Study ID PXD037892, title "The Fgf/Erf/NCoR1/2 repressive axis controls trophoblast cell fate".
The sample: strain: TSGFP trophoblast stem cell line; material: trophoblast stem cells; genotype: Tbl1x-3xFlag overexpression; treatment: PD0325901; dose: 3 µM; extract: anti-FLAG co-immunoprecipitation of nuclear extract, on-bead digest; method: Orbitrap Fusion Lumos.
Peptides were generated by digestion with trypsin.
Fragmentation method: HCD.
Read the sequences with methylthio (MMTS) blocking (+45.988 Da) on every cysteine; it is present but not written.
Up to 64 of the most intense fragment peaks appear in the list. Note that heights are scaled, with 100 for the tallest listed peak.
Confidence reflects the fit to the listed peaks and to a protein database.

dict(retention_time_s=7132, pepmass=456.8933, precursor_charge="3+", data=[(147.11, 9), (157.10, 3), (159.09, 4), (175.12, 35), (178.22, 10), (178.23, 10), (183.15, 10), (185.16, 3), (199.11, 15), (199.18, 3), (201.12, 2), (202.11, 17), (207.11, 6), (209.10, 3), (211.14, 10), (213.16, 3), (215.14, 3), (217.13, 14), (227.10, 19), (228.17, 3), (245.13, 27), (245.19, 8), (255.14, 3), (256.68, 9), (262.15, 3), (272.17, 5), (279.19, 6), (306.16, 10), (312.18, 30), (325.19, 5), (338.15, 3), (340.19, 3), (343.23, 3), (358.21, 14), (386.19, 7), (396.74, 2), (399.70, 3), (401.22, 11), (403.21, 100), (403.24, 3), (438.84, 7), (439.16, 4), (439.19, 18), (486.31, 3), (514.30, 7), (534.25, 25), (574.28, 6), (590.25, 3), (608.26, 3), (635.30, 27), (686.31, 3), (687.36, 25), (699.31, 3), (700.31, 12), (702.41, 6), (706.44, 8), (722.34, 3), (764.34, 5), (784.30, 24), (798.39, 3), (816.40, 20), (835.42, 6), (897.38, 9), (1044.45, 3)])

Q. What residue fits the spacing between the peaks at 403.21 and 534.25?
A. For a gap of 131.04, the match is methionine (M), with residue mass 131.04.

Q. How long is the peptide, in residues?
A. Residue count: 11.

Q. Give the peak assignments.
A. y1 = 175.12 | y3^2 = 202.11 | b2-17 = 211.14 | internal-PF-28 = 217.13 | b2 = 228.17 | internal-PF = 245.13 | y2 = 306.16 | internal-PFI = 358.21 | y3-17 = 386.19 | y3 = 403.21 | internal-KPFI = 486.31 | y4 = 534.25 | internal-PFICT = 608.26 | y5 = 635.30 | y6 = 784.30 | b7 = 835.42 | y7 = 897.38 | y8 = 1044.45

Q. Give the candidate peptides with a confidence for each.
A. VKPFICTMPMR - secure